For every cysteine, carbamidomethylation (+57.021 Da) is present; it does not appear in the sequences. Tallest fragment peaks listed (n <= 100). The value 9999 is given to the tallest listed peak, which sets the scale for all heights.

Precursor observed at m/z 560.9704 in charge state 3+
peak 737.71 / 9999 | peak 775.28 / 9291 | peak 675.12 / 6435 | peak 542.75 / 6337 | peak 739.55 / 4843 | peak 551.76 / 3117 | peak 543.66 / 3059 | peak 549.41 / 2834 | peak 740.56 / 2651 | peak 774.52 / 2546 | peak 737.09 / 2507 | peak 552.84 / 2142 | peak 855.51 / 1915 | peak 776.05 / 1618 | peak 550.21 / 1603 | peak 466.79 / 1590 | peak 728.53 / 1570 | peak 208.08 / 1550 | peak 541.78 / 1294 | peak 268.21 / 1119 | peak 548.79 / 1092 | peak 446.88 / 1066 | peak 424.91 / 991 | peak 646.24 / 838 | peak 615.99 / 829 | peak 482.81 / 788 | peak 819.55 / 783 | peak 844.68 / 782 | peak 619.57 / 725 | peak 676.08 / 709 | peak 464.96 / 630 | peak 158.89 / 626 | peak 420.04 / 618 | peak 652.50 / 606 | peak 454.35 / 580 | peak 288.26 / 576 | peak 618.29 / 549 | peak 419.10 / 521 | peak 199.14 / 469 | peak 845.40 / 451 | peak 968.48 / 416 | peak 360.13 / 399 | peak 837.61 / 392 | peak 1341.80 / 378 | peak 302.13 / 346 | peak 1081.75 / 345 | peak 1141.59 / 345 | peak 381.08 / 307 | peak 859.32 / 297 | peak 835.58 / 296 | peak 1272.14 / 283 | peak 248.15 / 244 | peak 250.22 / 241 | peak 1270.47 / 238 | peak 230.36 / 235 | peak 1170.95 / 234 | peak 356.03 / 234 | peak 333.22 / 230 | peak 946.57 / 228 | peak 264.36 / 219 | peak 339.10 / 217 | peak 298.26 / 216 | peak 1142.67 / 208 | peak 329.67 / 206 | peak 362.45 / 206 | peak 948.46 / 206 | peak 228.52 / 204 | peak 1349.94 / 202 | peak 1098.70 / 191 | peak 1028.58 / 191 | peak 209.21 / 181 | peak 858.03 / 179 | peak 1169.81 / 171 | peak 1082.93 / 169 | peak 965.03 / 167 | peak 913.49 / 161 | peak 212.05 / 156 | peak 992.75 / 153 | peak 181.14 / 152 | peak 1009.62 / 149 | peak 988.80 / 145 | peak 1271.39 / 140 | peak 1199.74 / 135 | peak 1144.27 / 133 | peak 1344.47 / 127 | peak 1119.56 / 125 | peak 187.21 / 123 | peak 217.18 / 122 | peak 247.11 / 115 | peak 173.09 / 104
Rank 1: K(+4.03)AEGGGGGGR(+6.02)PGAPAAGDGK(+4.03)
Confidence: high
Alternative assignments: none
Modified residues: a SILAC label on K1, a heavy SILAC label on R10 and a SILAC label on K20
Theoretical neutral mass: 1679.8886 Da
Precursor error: +0.4 ppm
Intensity explained: 41%
Backbone bonds with an ion: 7 of 19
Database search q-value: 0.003
Taxon: Homo sapiens
Order taken from the database: G6-A15, A16-D18, G19-K20
Explained peaks: y2 208.08, b3 333.22, b5 446.88, y13-18^2+ 551.76, b15^2+ 615.99, y16^2+ 646.24, b9 or y17^2+ 675.12, b18^2+ 737.71, y18^2+ 739.55, y19^2+ 775.28

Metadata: The sample comes from Homo sapiens. Sample details: strain: HEK293 Flp-In T-REx; material: GFP-Trap immunoprecipitate from whole-cell extract; treatment: doxycycline induction of GFP-tagged bait; time: 3 h induction; extract: SDS-PAGE gel slices, in-gel trypsin digest; mixed silac conditions: parental control cells (light), GFP-NHP2 (medium), GFP-GAR1 (heavy). The protein sample was treated with trypsin for digestion. The peptides were measured on LTQ Orbitrap Elite. The fragment scans are low resolution (about ±0.5 m/z).